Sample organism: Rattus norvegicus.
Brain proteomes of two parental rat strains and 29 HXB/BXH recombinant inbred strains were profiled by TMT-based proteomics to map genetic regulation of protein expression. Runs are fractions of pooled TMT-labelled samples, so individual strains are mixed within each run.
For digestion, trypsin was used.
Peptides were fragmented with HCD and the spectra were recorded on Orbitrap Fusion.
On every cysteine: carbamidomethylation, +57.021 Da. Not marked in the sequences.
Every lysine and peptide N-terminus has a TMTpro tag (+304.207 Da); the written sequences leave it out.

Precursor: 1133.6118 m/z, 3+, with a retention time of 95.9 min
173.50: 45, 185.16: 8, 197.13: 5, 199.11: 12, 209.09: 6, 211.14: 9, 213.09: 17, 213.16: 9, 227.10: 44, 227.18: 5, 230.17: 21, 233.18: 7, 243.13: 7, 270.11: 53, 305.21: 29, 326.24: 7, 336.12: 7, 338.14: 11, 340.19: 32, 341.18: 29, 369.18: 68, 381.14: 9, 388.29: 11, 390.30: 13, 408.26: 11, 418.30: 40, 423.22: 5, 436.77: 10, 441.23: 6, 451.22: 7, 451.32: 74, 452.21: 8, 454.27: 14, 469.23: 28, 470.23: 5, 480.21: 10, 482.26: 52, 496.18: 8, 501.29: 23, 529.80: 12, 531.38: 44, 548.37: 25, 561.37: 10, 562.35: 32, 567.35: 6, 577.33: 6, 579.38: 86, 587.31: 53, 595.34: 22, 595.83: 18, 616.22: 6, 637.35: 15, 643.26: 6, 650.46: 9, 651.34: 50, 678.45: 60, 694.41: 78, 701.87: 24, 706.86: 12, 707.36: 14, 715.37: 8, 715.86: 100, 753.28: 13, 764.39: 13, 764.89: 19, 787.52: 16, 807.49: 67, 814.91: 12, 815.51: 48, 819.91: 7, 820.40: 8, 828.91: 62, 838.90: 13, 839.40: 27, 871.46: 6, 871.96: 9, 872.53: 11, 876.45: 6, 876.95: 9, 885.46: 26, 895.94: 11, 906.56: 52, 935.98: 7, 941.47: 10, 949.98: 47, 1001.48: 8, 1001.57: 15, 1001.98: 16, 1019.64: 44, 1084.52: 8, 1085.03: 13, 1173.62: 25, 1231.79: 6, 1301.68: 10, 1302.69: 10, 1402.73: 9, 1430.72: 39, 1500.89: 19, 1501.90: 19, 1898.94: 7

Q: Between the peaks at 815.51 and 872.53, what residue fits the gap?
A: Observed difference: 57.02. Matching residue: glycine (G). Residue mass: 57.02.

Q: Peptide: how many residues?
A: Number of residues: 25.

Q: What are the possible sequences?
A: ILFHGEGDQEPELEPGDVIIVLDQK
Posterior probability: 99%
Competing matches: n/a

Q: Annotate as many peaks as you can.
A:
int. VI-28	185.16
int. EP-28	199.11
int. EP-18	209.09
int. VI	213.16
int. EP	227.10
int. II	227.18
int. EL	243.13
int. PGD	270.11
intact tag	305.21
int. VII	326.24
int. PEL	340.19
int. PGDV	369.18
a1	390.30
b4^2	408.26
b1	418.30
b5^2	436.77
y1	451.32
int. EPEL	469.23
int. PGDVI	482.26
b6^2	501.29
b7^2	529.80
b2	531.38
y2-18	561.37
y2-17	562.35
y2	579.38
b8^2	587.31
int. PGDVII	595.34
a3	650.46
b9^2	651.34
b3	678.45
y3	694.41
b10-18^2	706.86
b10-17^2	707.36
b10^2	715.86
b11^2	764.39
b11^2+i	764.89
a4	787.52
y4	807.49
b4	815.51
b12-18^2	819.91
b12-17^2	820.40
b12^2	828.91
b5	872.53
b13-18^2	876.45
b13-17^2	876.95
b13^2	885.46
y5	906.56
b14-17^2	941.47
b14^2	949.98
b6	1001.57
y6	1019.64
b17^2	1084.52
b17^2+i	1085.03
b8	1173.62
y8	1231.79
b9	1301.68
b9+i	1302.69
a10	1402.73
b10	1430.72
y11	1500.89
y11+i	1501.90
b14	1898.94

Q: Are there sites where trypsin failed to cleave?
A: Zero.

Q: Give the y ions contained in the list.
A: y1, y2, y3, y4, y5, y6, y8 and y11.